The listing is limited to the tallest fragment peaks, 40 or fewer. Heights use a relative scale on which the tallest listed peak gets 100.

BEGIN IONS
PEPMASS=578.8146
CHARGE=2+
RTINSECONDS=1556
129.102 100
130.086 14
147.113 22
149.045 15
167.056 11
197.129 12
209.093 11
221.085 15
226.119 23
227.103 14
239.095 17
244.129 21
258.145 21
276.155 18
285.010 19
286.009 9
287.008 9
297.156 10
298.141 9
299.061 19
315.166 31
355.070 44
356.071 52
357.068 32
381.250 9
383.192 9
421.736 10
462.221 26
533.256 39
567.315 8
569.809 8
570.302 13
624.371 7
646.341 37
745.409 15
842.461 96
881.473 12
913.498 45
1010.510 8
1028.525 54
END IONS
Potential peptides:
1) KDAPVIAGEEK [0.99]
Modifications: none | Chemical formula: C50H85N13O18 | Theoretical neutral mass: 1155.6136 Da | Precursor error: +0.9 ppm | Backbone bonds with an ion: 9 of 10 | Species: Entamoeba histolytica | Order not shown by the fragments: G8-E9
Ions assigned: 129.102 -> y1-H2O, 842.461 -> y8, 1028.525 -> y10, 913.498 -> y9, 533.256 -> y5, 646.341 -> y6, 315.166 -> b3, 462.221 -> y4, 226.119 -> b2-H2O, 147.113 -> y1, 244.129 -> b2, 258.145 -> y2-H2O, 276.155 -> y2, 745.409 -> y7, 130.086 -> y1-NH3, 227.103 -> b2-NH3, 570.302 -> p-NH3 2+, 881.473 -> b9, 197.129 -> internal-PV, 421.736 -> y8 2+, 297.156 -> b3-H2O, 298.141 -> b3-NH3, 383.192 -> internal-DAPV, 381.250 -> internal-APVI, 1010.510 -> b10, 569.809 -> p-H2O 2+, 567.315 -> internal-PVIAGE, 624.371 -> b6

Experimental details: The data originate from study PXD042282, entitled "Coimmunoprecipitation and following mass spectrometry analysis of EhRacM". organism=Entamoeba histolytica HM-1:IMSS. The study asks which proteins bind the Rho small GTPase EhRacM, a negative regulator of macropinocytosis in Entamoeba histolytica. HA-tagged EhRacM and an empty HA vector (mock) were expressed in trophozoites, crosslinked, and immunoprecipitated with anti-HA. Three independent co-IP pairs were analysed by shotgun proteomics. DSP crosslinking, anti-HA agarose immunoprecipitation, HA-peptide elution; SP3 cleanup, reduction/alkylation, on-bead trypsin digestion; nanoLC C18 reverse-phase, Orbitrap Fusion Lumos DDA with HCD; Mascot/Scaffold search. Experimental condition: strain: HM-1:IMSS; material: trophozoites; genotype: empty vector (pEhEx-HA mock); treatment: DSP crosslinking; medium: BIS medium; extract: anti-HA co-immunoprecipitation eluate. The proteins had been digested by trypsin. The peptides were measured on Orbitrap Fusion Lumos.